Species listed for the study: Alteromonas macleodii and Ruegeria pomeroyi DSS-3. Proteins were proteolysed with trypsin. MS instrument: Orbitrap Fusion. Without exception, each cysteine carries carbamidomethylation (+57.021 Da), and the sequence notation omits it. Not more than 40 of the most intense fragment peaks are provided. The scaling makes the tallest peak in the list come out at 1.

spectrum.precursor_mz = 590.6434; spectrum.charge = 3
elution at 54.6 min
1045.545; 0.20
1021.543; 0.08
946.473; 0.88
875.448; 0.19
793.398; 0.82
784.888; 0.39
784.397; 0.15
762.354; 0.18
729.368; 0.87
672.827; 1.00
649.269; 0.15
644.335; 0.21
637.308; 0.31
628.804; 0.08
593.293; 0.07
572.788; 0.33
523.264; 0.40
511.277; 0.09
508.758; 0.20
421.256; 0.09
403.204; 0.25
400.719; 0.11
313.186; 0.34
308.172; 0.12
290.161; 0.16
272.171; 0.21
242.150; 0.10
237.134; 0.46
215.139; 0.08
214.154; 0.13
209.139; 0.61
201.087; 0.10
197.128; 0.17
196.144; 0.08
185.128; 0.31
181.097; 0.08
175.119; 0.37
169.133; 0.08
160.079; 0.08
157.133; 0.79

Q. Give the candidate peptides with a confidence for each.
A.
- AIQLAEQSERPATAER (very high)

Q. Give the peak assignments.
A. 672.827 = y12++, 729.368 = y13++, 793.398 = y14++, 157.133 = a2, 784.888 = y14-NH3++, 175.119 = y1, 313.186 = b3, 572.788 = y10++, 637.308 = y11++, 185.128 = b2, 644.335 = y6, 508.758 = y9++, 784.397 = y14-H2O++, 214.154 = internal IQ-CO, 400.719 = y7++, 242.150 = internal IQ, 201.087 = internal AE

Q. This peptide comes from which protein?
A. Chain length determinant protein, putative (SPO0840, Q5LV62, Ruegeria pomeroyi), residues 241 to 256.